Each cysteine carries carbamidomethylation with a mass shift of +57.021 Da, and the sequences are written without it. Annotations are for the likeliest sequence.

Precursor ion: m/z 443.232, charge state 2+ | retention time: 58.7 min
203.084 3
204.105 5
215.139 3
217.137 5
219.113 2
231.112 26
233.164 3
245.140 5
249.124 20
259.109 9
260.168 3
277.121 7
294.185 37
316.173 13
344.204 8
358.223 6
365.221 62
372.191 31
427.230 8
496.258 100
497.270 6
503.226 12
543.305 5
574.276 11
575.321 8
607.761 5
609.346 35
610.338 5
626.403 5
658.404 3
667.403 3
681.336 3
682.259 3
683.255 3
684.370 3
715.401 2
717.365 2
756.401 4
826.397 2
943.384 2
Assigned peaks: 294.185 = y2 +FK, 365.221 = y3 +A, 496.258 = y4 +M, 609.346 = y5 +I, 756.401 = y6 +F, 277.121 = b2 +EF, 259.109 = b2-18, 372.191 = b3-18, 503.226 = b4-18, 574.276 = b5-18, 249.124 = a2, 219.113 = internal AF, 316.173 = internal IMA
Sequence: EFIMAFK (99%)
Mods: none
Formula: C43H64N8O10S
Theoretical neutral mass: 884.4466 Da
Intensity explained: 72%
Backbone bonds with an ion: 5 of 6
Observed mass: 884.449 Da
Order not fixed by the main ion series: F6-K7

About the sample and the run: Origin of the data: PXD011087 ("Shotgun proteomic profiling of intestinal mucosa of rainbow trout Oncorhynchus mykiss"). Species of origin: Oncorhynchus mykiss. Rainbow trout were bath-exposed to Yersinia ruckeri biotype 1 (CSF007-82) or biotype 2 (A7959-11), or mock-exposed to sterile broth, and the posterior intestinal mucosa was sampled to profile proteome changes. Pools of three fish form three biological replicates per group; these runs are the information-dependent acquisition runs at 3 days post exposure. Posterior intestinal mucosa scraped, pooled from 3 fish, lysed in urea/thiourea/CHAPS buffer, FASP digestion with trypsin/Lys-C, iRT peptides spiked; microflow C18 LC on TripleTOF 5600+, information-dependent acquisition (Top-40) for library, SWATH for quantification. Conditions of this sample: material: posterior intestinal mucosa; treatment: Yersinia ruckeri biotype 2 (A7959-11) bath exposure; time: 3 days post exposure; extract: FASP tryptic digest. The protease here was trypsin. Mass spectrometer: TripleTOF 5600.